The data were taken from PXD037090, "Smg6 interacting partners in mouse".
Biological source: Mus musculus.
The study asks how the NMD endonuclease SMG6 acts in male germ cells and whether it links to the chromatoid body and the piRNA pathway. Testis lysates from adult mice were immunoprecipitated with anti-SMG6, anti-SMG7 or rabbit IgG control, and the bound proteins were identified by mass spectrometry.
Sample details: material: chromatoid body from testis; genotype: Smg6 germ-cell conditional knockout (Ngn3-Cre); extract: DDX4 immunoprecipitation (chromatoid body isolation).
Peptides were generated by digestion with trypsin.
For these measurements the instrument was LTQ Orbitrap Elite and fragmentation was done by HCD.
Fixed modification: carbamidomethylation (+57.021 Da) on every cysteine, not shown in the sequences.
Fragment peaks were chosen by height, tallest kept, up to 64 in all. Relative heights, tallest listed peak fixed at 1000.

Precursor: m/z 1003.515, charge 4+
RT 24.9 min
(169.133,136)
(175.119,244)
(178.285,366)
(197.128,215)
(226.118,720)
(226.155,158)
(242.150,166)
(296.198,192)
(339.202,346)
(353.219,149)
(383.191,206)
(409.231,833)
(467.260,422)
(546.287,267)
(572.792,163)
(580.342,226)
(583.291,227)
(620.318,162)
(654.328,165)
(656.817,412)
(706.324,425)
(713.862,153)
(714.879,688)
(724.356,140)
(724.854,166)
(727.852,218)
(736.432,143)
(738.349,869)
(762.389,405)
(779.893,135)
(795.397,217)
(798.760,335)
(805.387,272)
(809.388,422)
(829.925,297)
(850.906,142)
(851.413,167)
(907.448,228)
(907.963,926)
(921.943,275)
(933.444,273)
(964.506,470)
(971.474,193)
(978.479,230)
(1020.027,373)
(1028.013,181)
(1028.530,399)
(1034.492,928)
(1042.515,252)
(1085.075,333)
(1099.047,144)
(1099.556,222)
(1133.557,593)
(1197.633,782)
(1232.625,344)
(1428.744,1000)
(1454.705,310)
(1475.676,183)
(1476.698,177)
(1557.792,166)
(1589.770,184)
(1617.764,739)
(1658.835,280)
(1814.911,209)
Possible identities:
#1 AAPKQEHPGLDYFYPQLQLGVTEPVVVTQVCHPHR (99%)
Mods: only the fixed ones | Calculated mass: 4010.0261 Da | Matched intensity: 79% | Backbone bonds with an ion: 21 of 34 | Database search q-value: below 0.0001 | Taxon: Mus musculus | Measured neutral mass: 4010.031 Da
Fragment assignments: 175.119 -> y1 | 409.231 -> y3 | 546.287 -> y4 | 706.324 -> y5 | 805.387 -> y6 | 933.444 -> y7 | 1034.492 -> y8 | 1133.557 -> y9 | 1232.625 -> y10 | 1428.744 -> y12 | 714.879 -> y12(2+) | 1557.792 -> y13 | 1658.835 -> y14 | 829.925 -> y14(2+) | 1814.911 -> y16 | 907.963 -> y16(2+) | 964.506 -> y17(2+) | 1028.530 -> y18(2+) | 1085.075 -> y19(2+) | 1197.633 -> y21(2+) | 798.760 -> y21(3+) | 762.389 -> b7 | 572.792 -> b11(2+) | 654.328 -> b12(2+) | 1454.705 -> b13 | 727.852 -> b13(2+) | 1617.764 -> b14 | 809.388 -> b14(2+) | 921.943 -> b16(2+) | 978.479 -> b17(2+) | 1042.515 -> b18(2+) | 1099.047 -> b19(2+) | 1020.027 -> y18-17(2+) | 1589.770 -> a14 | 169.133 -> internal PV-28 | 197.128 -> internal PV | 226.118 -> internal PQ | 226.155 -> internal PK | 242.150 -> internal QL | 296.198 -> internal PVV | 339.202 -> internal PQL | 383.191 -> internal PGLD | 467.260 -> internal PQLQ | 580.342 -> internal PQLQL | 1099.556 -> b19(2+) isotope